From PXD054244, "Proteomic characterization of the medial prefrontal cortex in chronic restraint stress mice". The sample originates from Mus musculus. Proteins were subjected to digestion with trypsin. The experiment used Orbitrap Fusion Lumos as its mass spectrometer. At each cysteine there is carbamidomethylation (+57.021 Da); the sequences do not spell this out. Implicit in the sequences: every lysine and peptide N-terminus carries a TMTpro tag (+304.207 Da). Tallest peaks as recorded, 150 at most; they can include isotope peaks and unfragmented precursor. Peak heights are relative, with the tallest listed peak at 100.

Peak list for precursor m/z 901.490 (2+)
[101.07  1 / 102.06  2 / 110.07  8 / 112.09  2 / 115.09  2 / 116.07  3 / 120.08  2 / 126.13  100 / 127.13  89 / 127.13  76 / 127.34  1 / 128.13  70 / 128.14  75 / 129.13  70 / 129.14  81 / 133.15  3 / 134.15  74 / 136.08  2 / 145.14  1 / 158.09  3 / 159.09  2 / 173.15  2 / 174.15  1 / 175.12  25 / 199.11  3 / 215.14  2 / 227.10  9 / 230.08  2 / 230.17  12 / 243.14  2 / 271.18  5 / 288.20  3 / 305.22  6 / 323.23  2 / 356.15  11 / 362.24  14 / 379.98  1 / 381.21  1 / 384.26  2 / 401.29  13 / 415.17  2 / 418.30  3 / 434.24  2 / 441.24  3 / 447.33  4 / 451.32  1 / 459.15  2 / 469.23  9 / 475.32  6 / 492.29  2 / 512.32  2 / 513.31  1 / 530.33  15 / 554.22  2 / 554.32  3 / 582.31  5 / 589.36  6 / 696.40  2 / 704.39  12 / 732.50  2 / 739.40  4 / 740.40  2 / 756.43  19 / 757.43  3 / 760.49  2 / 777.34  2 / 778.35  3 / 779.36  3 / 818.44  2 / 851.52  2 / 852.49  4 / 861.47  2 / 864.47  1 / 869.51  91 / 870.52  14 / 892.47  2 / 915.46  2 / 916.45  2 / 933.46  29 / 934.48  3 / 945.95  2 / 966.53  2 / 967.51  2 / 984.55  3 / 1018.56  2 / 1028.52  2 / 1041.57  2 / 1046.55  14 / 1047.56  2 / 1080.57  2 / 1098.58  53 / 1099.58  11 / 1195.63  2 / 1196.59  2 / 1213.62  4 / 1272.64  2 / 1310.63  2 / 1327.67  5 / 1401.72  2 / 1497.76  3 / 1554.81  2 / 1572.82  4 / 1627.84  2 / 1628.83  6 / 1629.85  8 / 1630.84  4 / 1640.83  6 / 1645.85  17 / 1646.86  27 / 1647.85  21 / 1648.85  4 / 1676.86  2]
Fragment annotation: 175.12 [y1] | 288.20 [y2] | 401.29 [y3] | 530.33 [y4] | 756.43 [y6] | 869.51 [y7] | 984.55 [y8] | 1041.57 [y9] | 1098.58 [y10] | 1213.62 [y11] | 1327.67 [y12] | 362.24 [b1] | 475.32 [b2] | 589.36 [b3] | 704.39 [b4] | 818.44 [b6] | 933.46 [b7] | 1046.55 [b8] | 1272.64 [b10] | 1627.84 [b13] | 158.09 [y1-NH3] | 271.18 [y2-NH3] | 384.26 [y3-NH3] | 512.32 [y4-H2O] | 513.31 [y4-NH3] | 739.40 [y6-NH3] | 851.52 [y7-H2O] | 852.49 [y7-NH3] | 966.53 [y8-H2O] | 967.51 [y8-NH3] | 1080.57 [y10-H2O] | 1196.59 [y11-NH3] | 1310.63 [y12-NH3] | 915.46 [b7-H2O] | 916.45 [b7-NH3] | 1028.52 [b8-H2O] | 1497.76 [b12-NH3] | 447.33 [a2] | 1018.56 [a8] | 892.47 [precursor-H2O(2+)] | 199.11 [PE-CO internal] | 227.10 [PE internal] | 230.08 [ND internal] | 243.14 [EL internal] | 356.15 [PEE internal] | 469.23 [LPEE internal] | 582.31 [PEELL internal] | 102.06 [imm E] | 112.09 [imm R-NH3] | 305.22 [whole tag] | 126.13 [tag reporter] | 127.13 [tag reporter] | 127.13 [tag reporter] | 128.13 [tag reporter] | 128.14 [tag reporter] | 129.13 [tag reporter] | 129.14 [tag reporter] | 133.15 [tag reporter] | 134.15 [tag reporter] | 757.43 [y6 13C] | 870.52 [y7 13C] | 1099.58 [y10 13C]
Proposed peptide: GINDGGDLPEELLR
ID confidence: confident
Monoisotopic mass: 1800.9542 Da
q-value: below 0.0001
Observed mass: 1800.965 Da
Stretches of unproven order: P9-E10